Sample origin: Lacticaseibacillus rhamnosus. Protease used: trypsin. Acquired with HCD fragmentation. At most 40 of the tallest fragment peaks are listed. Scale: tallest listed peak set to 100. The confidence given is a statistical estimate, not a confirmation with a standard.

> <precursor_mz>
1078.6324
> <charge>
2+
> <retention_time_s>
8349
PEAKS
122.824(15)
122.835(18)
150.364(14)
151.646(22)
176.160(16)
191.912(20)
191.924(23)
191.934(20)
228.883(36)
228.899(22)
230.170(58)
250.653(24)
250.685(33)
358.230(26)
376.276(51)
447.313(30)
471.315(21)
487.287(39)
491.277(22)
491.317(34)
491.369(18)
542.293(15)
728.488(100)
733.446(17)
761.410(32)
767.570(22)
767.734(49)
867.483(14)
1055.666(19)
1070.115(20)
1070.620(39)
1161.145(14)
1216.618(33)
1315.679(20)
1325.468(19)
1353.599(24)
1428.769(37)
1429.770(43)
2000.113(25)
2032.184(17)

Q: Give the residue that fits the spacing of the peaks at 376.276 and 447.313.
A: It works out to 71.037, which fits alanine (A) (residue mass 71.037).

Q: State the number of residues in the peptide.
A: The peptide has 17 residues.

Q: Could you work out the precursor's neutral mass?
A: 2155.250 Da, where the mass equals 2 times (m/z − 1.00728).

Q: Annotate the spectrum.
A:
230.170 intact tag
358.230 b1
376.276 y1
447.313 y2
471.315 b2
728.488 y5
867.483 b7
1055.666 y8
1070.115 precursor-NH3 2+
1070.620 precursor-NH3 2+ isotope
1216.618 b10
1315.679 b11
1428.769 b12
1429.770 b12 isotope

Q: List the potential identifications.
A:
- (+229.16)-QLNGGPASFDVLPAIAK(+229.16): confident

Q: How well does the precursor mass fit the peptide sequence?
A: Computed m/z 1078.6276, giving +4.4 ppm error.

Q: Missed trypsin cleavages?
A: The peptide contains none.

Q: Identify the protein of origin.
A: L-lactate oxidase (BWR10_11275, A0AAX0JZX3), residues 268 to 284; the same sequence is also encoded elsewhere (other genes: 2).

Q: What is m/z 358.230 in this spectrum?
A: The peak at m/z 358.230 is the ion b1, which here means the first residue (Q), charge 1+.